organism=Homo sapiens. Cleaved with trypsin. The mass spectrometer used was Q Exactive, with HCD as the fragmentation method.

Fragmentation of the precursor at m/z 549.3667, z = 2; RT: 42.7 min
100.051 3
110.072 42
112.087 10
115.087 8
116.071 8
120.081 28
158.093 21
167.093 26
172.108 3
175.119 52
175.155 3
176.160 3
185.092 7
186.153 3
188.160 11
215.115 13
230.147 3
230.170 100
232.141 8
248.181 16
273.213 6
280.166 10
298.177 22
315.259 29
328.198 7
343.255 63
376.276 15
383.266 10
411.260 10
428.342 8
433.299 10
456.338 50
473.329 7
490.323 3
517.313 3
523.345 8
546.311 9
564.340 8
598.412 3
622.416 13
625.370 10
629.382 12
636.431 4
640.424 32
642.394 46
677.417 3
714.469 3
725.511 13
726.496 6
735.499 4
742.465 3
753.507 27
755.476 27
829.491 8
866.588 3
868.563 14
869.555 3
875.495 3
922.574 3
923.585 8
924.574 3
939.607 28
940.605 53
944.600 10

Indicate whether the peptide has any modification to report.
Yes, report a TMT 6/10/11-plex tag on the N-terminus.

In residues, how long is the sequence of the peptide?
The peptide has 8 residues.

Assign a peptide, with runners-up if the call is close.
[+229.1629]-LLPSLIGR
Confidence: very high

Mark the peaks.
ion	m/z
y1 +R	175.119
y2 +G	232.141
y6	642.394
y7 +L	755.476
b1 +[+229.1629]-L	343.255
b2 +L	456.338
b4 +PS	640.424
b5 +L	753.507
b6 +I	866.588
y1-17	158.093
y2-17	215.115
y3-17	328.198
y6-17	625.370
b4-18	622.416
b5-18	735.499
a1	315.259
a2	428.342
a5	725.511
internal PS	185.092
internal LPS-18	280.166
internal LPS	298.177
internal LPSL	411.260
immonium R-17	112.087
tag ion	230.170

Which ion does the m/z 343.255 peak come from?
The peak at m/z 343.255 is b1: the first residue (L), charge 1+.

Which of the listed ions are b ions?
b1, b2, b4, b5 and b6.

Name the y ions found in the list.
y1, y2, y6 and y7.